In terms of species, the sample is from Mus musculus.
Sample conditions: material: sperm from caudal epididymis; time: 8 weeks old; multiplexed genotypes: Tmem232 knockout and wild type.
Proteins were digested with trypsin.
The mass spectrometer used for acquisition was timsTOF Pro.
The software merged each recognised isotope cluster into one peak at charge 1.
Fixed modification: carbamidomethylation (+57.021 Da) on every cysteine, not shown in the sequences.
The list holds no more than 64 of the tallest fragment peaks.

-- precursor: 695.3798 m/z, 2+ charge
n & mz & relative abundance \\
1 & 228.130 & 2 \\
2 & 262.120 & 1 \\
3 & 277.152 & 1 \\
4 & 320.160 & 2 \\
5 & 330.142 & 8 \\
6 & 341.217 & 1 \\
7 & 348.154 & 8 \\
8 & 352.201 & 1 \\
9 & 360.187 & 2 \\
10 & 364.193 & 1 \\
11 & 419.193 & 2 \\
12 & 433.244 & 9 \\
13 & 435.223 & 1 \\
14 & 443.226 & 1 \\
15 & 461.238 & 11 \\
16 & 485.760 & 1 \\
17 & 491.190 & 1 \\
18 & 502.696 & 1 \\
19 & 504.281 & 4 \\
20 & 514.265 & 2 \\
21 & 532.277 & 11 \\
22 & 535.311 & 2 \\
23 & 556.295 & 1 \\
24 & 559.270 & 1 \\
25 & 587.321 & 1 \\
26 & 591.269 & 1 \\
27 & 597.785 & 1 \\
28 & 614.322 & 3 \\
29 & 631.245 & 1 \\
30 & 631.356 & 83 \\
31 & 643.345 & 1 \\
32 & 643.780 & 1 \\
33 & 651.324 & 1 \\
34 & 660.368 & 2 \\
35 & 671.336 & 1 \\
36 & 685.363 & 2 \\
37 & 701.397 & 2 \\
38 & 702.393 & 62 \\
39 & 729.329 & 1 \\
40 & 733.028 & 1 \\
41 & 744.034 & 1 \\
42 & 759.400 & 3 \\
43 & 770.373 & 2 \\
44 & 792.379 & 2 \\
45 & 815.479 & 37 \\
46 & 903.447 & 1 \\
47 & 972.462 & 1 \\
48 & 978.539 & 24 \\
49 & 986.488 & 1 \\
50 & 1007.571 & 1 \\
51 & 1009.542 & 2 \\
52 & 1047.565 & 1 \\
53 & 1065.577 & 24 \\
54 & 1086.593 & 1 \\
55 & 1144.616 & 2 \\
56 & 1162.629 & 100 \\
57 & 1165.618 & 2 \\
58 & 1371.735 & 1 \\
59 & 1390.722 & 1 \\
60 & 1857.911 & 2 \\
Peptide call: NIPSYIAPYVPR
Posterior probability: 0.99
Elemental formula: C66H100N16O17; Bonds covered: 6 of 11; Protein: Alpha-N-acetylgalactosaminide alpha-2,6-sialyltransferase 2 (St6galnac2, C0J8I2); Stretches of unproven order: N1-I2, P8-R12
Fragment annotation:
| m/z | ion |
|---|---|
| 228.130 | b2 |
| 277.152 | YI internal |
| 330.142 | PSY-H2O internal |
| 348.154 | PSY internal |
| 435.223 | SYIA internal |
| 461.238 | IPSY internal |
| 532.277 | PSYIA internal |
| 614.322 | y5-NH3 |
| 631.356 | y5 |
| 671.336 | b6-NH3 |
| 685.363 | y6-NH3 |
| 702.393 | y6 |
| 759.400 | b7 |
| 815.479 | y7 |
| 978.539 | y8 |
| 1047.565 | y9-H2O |
| 1065.577 | y9 |
| 1144.616 | y10-H2O |
| 1162.629 | y10 |